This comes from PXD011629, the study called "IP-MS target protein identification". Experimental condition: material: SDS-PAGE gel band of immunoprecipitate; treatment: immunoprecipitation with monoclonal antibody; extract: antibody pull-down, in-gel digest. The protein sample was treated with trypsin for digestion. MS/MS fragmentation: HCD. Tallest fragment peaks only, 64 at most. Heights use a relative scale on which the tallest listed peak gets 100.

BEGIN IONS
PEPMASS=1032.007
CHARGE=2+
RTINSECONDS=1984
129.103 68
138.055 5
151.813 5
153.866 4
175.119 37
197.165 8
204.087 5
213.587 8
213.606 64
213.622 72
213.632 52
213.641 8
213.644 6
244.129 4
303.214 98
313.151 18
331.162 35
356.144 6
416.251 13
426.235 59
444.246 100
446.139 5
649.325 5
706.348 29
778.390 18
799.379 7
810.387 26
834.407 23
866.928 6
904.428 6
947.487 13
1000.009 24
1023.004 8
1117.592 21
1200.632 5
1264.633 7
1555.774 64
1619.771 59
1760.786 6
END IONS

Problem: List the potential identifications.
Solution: SDKLPEEM[Oxidation]GLLQGSSGDKR
Posterior probability: 99%
Alternative assignments: -

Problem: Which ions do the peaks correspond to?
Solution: y_1 (175.119); y_2 (303.214); y_6 (649.325); y_7 (706.348); y_8 (834.407); y_9 (947.487); y_11 (1117.592); y_12 (1264.633); y_15 (1619.771); y_15++ (810.387); y_16++ (866.928); b_3 (331.162); b_4 (444.246); b_7 (799.379); b_17 (1760.786); y_12-CH4SO (1200.632); y_15-CH4SO (1555.774); y_15-CH4SO++ (778.390); b_3-H2O (313.151); b_4-H2O (426.235); a_4 (416.251); precursor-CH4SO++ (1000.009); precursor-H2O++ (1023.004); int. DK (244.129); int. PEE (356.144)